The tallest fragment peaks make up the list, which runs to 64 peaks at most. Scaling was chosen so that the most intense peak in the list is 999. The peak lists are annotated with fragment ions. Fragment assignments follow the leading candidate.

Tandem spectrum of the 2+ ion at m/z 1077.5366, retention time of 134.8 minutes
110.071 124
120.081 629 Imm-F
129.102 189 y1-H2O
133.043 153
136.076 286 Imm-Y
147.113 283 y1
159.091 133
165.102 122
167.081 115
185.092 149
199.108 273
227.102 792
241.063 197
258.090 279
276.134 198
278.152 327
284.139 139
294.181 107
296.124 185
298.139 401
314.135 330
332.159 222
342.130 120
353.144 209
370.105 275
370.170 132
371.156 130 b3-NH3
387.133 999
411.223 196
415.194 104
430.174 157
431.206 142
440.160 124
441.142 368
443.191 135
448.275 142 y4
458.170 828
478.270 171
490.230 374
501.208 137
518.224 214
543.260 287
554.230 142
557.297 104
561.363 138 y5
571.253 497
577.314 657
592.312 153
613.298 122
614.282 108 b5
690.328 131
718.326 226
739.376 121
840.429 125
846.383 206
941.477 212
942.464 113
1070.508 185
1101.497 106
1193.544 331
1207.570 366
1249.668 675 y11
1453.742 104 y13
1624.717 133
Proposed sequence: (-17.03)-QLYPESGFPEDFSILTTVK, 90%
Chemical formula: C101H148N20O32
Calculated mass: 2153.0569 Da
Matched intensity: 17%
Bonds covered: 6 of 18
Protein: Collagen alpha-1(V) chain (Col5a1, O88207)

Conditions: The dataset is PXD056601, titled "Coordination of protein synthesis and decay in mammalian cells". The specimen is from Mus musculus. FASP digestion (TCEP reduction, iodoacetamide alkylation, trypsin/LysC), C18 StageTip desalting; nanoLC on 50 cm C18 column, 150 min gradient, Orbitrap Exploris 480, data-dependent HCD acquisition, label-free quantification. Proteins were digested with trypsin. The instrument in this experiment was Orbitrap Exploris 480; ions were fragmented by HCD.